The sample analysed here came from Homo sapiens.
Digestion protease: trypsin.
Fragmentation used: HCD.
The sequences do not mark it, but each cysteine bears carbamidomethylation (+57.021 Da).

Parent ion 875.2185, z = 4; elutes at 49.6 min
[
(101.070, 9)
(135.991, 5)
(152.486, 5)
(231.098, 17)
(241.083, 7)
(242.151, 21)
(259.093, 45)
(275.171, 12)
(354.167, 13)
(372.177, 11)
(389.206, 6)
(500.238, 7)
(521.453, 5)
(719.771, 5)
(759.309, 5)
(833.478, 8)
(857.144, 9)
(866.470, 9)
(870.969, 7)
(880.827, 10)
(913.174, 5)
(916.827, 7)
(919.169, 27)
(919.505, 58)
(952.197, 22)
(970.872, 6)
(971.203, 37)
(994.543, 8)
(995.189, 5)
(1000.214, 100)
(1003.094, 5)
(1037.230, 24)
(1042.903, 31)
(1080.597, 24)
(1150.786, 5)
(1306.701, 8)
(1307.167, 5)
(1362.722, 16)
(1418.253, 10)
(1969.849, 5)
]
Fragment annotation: 275.171 y2+, 833.478 y23+++, 857.144 y24+++, 880.827 y25+++, 919.169 y26+++, 952.197 y27+++, 971.203 y28+++, 1000.214 y29+++, 1042.903 y30+++, 1080.597 y31+++, 259.093 b2+, 372.177 b3+, 500.238 b4+, 241.083 b2-H2O+, 354.167 b3-H2O+, 231.098 a2+, 870.969 p-NH3++++, 242.151 int. LQ, 101.070 imm(Q), 919.505 y26+++ M+1
ID: EELQSGVDAANSAAQQYQRRLAAVALINAAIQK - 90%
Mods: none
Monoisotopic mass: 3496.8386 Da
Precursor error: +1.8 ppm
Observed mass: 3496.845 Da